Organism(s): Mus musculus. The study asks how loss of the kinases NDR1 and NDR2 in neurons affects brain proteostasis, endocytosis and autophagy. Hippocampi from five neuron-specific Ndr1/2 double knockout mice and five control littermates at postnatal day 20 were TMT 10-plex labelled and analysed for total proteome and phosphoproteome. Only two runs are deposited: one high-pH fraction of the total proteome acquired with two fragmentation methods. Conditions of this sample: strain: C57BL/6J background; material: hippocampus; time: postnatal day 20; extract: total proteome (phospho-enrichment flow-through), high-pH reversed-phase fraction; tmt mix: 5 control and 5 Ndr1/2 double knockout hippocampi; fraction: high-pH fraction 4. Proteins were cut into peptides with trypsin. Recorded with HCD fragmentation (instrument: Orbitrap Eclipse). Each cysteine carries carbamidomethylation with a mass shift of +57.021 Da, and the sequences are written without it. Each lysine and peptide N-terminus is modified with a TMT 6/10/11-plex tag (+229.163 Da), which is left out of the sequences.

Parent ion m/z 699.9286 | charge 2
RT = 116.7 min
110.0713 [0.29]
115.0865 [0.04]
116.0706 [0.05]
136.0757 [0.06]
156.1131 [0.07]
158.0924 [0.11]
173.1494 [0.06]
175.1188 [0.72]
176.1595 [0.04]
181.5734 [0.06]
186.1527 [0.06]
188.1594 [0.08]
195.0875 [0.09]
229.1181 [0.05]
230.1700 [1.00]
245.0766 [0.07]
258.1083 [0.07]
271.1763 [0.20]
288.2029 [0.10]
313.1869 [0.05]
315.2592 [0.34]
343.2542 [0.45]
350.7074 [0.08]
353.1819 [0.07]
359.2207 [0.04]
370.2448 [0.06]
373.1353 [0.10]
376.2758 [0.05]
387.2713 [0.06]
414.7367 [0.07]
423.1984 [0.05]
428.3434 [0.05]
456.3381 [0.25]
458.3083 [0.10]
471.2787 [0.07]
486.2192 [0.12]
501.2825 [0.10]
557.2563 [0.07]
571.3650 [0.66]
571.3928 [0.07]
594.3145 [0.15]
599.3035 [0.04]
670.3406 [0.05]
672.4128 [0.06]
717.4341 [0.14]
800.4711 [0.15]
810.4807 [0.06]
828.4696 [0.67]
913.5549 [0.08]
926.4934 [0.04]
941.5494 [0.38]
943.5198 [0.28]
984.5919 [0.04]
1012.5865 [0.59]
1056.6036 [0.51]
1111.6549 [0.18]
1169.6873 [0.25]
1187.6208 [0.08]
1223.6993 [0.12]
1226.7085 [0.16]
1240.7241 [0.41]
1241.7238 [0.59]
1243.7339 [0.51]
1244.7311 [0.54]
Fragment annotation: 158.09 = y1-NH3, 175.12 = y1, 229.12 = LD internal, 230.17 = tag ion, 245.08 = DE internal, 258.11 = EQ internal, 271.18 = y2-NH3, 288.20 = y2, 313.19 = QLA internal, 315.26 = a1, 343.25 = b1, 370.24 = y3-NH3, 373.14 = DEQ internal, 387.27 = y3, 428.34 = a2, 456.34 = b2, 458.31 = y4, 486.22 = LDEQ internal, 571.37 = b3, 571.39 = y5, 800.47 = a5, 810.48 = y7-H2O, 828.47 = b5, 913.55 = a6, 926.49 = y8-NH3, 941.55 = b6, 943.52 = y8, 984.59 = a7, 1012.59 = b7, 1056.60 = y9, 1111.65 = b8
Shortlist:
  LLDEQLAVLR	0.99
PTMs: only the fixed ones
Chemical formula: C60[13C]4H112N15[15N]O18
Precursor mass error: -1.3 ppm
Share of listed intensity explained: 62%
From protein: Huntingtin-interacting protein 1-related protein (Hip1r, Q9JKY5)
Taxon: Mus musculus
Neutral mass: 1397.843 Da
Residues the ladder does not order: E4-Q5